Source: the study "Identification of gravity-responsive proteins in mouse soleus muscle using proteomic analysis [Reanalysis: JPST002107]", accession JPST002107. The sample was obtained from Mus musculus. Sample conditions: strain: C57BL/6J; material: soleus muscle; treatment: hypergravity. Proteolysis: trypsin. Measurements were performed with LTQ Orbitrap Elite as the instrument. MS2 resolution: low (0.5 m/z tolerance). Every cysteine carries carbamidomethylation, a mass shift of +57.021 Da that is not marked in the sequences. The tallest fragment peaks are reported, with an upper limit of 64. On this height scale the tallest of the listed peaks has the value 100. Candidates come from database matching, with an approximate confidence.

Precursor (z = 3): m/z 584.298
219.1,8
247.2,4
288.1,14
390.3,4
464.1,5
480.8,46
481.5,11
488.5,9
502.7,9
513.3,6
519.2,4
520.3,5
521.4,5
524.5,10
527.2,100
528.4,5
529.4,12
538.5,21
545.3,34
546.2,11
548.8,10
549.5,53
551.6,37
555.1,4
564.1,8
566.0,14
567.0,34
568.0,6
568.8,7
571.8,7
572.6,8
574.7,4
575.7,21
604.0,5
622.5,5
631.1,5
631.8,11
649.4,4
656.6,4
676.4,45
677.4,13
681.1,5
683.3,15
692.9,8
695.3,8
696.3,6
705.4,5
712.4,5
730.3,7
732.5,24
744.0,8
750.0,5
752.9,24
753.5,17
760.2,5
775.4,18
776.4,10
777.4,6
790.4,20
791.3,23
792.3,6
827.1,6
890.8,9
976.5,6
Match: VFDKEGN(+0.98)GKVMGAELR (fairly confident)
Modified residues: deamidation on N7 | Molecular formula: C75H123N21O25S | Cleavages seen: 9 of 15 | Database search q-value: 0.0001 | Protein: Myosin light chain 6B (Myl6b, Q8CI43) | Location: 151-166 | Precursor neutral mass: 1749.872 Da | Order not shown by the fragments: G6-N7, G8-K9, V10-M11, G12-E14, L15-R16
Identified fragments:
288.1 → y2
545.3 → y5
775.4 → y7
480.8 → y9^2
567.0 → y11^2
631.8 → y12^2
695.3 → y13^2
752.9 → y14^2
551.6 → y15^3
247.2 → b2
791.3 → b7
976.5 → b9
604.0 → b11^2
732.5 → b14^2
527.2 → y5-18
219.1 → a2
488.5 → b14^3 or b9^2
529.4 → b10-18^2 or y10-18^2
538.5 → y10^2 or b10^2
676.4 → y6 or b6
528.4 → y5-18 isotope
546.2 → y5 isotope
776.4 → y7 isotope
792.3 → b7 isotope